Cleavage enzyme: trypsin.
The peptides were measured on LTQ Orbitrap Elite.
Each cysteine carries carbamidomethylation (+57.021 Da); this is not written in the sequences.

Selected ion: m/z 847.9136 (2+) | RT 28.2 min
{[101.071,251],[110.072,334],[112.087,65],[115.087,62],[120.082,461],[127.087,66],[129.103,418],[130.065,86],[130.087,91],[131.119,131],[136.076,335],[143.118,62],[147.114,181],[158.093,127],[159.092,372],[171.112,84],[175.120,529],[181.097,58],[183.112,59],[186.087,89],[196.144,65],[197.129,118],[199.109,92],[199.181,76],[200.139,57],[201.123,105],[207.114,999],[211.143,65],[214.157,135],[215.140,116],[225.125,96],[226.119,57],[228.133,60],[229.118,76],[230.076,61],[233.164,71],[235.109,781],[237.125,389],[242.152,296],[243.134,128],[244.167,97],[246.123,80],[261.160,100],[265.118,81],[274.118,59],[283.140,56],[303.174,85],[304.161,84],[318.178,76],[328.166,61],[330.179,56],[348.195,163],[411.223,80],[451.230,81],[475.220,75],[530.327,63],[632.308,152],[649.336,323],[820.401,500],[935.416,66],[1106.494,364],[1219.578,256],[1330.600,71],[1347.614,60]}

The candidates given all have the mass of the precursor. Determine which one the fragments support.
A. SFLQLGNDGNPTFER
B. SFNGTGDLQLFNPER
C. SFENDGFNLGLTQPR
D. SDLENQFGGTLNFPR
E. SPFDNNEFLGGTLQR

Candidate A, SFLQLGNDGNPTFER.

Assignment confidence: 99%
Fragment ions:
175.120,y1
304.161,y2
451.230,y3
649.336,y5
820.401,y7
935.416,y8
1106.494,y10
1219.578,y11
1347.614,y12
235.109,b2
348.195,b3
158.093,y1-NH3
632.308,y5-NH3
1330.600,y12-NH3
330.179,b3-H2O
207.114,a2
143.118,internal-LG-CO
171.112,internal-LG
181.097,internal-PT-H2O
199.109,internal-PT
214.157,internal-LQ-CO
233.164,internal-FL-CO
242.152,internal-LQ
261.160,internal-FL
475.220,internal-PTFE
101.071,imm Q
112.087,imm R-NH3
120.082,imm F